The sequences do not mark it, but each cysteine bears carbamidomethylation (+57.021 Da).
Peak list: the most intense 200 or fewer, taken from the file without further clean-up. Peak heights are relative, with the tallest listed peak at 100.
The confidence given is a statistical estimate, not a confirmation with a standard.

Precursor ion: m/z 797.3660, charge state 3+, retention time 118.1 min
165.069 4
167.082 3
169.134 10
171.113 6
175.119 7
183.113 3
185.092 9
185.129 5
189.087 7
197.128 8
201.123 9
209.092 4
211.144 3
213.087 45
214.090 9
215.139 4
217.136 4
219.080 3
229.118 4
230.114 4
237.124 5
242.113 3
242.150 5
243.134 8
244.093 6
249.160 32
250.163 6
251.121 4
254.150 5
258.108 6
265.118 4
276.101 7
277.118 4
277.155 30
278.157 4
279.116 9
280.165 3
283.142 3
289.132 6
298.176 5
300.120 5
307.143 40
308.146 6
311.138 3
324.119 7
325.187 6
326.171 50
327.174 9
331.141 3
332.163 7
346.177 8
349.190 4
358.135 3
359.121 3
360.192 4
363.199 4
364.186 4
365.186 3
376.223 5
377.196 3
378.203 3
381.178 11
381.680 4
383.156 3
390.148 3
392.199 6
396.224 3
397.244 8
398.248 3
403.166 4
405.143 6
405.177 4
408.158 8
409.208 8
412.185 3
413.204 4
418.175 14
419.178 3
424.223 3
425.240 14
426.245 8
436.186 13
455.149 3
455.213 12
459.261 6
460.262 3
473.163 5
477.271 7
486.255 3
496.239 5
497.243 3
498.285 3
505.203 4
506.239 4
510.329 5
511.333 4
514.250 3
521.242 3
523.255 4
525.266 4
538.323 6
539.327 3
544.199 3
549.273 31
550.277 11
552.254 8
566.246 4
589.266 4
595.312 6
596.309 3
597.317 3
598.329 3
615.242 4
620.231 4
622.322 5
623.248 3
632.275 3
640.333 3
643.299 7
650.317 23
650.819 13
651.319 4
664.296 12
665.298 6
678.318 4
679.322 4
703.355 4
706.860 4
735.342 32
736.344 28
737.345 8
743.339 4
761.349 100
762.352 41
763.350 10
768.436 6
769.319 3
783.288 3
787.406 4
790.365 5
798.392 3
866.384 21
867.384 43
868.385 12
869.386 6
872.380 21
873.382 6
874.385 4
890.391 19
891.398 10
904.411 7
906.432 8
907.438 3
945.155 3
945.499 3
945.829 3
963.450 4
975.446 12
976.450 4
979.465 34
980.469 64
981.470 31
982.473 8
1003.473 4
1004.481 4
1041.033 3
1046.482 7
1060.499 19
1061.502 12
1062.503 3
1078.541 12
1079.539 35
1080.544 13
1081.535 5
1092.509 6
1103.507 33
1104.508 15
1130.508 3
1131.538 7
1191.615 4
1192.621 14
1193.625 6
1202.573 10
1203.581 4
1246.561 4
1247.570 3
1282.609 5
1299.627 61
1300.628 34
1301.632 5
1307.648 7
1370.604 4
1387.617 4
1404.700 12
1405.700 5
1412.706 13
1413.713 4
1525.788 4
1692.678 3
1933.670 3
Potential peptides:
1) LYVTYFGGNEDAGLEPDLECK (confidence 99%)
PTMs: only the fixed ones | Molecular formula: C106H156N24O37S | Protein: Alanine--tRNA ligase (AARS, A0A8C4ETP0) | Order taken from the database: L1-Y2, G7-E10, C20-K21
Peak labels:
  242.150 int. AGL
  244.093 int. DAG
  249.160 a2
  250.163 a2 isotope
  277.155 b2
  278.157 b2 isotope
  289.132 y2-H2O
  307.143 y2
  308.146 y2 isotope
  326.171 int. PDL
  327.174 int. PDL isotope
  346.177 int. YVT-H2O
  358.135 int. GGNE
  359.121 int. NED
  364.186 int. YVT
  376.223 b3
  381.178 y6++
  381.680 y6++ isotope
  403.166 int. LEC
  412.185 int. TYF
  418.175 y3-H2O
  419.178 y3-H2O isotope
  436.186 y3
  455.213 int. LEPD
  459.261 b4-H2O
  460.262 b4-H2O isotope
  477.271 b4
  549.273 y4
  550.277 y4 isotope
  615.242 int. PDLEC
  622.322 b5-H2O
  640.333 b5
  664.296 y5
  665.298 y5 isotope
  743.339 y6-H2O
  761.349 y6
  762.352 y6 isotope
  763.350 y6 2nd isotope
  787.406 b6
  872.380 y7-H2O
  873.382 y7-H2O isotope
  874.385 y7-H2O 2nd isotope
  890.391 y7
  891.398 y7 isotope
  1003.473 y8
  1004.481 y8 isotope
  1060.499 y9
  1061.502 y9 isotope
  1062.503 y9 2nd isotope
  1131.538 y10
  1246.561 y11
  1247.570 y11 isotope
  1387.617 b13

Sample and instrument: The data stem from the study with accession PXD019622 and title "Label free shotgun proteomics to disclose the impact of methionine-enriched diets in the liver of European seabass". Sampled organism(s): Dicentrarchus labrax. Sample details: material: liver; time: 85 days of feeding. Proteins were digested with trypsin. Mass spectrometer used: Q Exactive.